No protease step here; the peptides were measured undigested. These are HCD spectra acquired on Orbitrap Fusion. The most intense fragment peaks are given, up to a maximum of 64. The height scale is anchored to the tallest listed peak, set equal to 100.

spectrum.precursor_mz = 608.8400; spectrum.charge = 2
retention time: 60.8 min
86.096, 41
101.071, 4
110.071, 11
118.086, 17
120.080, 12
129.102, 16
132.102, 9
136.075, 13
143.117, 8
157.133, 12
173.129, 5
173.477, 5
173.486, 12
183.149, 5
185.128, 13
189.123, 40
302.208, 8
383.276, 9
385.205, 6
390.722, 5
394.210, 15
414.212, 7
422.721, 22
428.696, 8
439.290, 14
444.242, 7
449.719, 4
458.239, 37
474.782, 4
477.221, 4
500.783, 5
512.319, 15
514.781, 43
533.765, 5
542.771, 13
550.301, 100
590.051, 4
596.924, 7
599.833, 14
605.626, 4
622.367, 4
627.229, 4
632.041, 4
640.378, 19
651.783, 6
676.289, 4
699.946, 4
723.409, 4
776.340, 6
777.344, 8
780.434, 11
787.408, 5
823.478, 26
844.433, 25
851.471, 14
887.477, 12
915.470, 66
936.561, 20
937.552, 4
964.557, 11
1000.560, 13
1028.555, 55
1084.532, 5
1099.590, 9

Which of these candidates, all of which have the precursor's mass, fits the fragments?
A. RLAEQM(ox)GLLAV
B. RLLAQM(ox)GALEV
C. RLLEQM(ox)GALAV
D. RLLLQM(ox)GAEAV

Choose C, RLLEQM(ox)GALAV.

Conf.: 99%
Fragment annotation: y1 118.086, y2 189.123, y3 302.208, b3 383.276, b4 512.319, b5 640.378, b6 787.408, b6++ 394.210, b7 844.433, b7++ 422.721, b8 915.470, b8++ 458.239, b9 1028.555, b9++ 514.781, b10 1099.590, b10++ 550.301, b5-H2O 622.367, b6-CH4SO 723.409, b6-H2O++ 385.205, b7-CH4SO 780.434, b7-NH3++ 414.212, b8-CH4SO 851.471, b9-CH4SO 964.557, a8 887.477, a9 1000.560, p-H2O++ 599.833, internal-AL-CO 157.133, internal-AL 185.128, imm. L/I 86.096, imm. Q 101.071